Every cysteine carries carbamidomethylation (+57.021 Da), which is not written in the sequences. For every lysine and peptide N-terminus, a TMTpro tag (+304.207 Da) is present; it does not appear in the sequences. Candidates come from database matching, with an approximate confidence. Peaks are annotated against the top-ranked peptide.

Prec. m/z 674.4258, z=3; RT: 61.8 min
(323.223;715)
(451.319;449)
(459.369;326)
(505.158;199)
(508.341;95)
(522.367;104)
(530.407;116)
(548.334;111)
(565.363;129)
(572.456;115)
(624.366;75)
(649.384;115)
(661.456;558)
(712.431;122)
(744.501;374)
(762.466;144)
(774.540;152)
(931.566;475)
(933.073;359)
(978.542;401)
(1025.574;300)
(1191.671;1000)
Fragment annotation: y1 +K (451.32); y3 +PL (661.46); y4 +L (774.54); y6 2+ +IR (522.37); b3 +GSV (548.33); b4 +T (649.38); b5 +L (762.47); b7 +SE (978.54); b9 2+ +IR (624.37)
Potential peptides:
1. GSVTLSEIRLPLK (99%)
Theoretical neutral mass: 2020.2542 Da
Share of listed intensity explained: 33%
Bonds covered: 7 of 12
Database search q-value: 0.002
Species: Homo sapiens
Residues whose order the peaks leave open: G1-V3, S6-E7, I8-R9, P11-L12

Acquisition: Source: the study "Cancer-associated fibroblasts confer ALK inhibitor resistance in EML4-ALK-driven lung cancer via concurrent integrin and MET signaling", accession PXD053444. The sample derives from Homo sapiens. Experimental condition: run type: fraction series; extract: whole proteome (no phospho-enrichment); tmt channels: vehicle (DMSO) or ALK inhibitor (AL1), monoculture or coculture with fibroblasts, 4 replicates each; fraction: 02. Enzyme: trypsin. Mass spectrometer used: Q Exactive.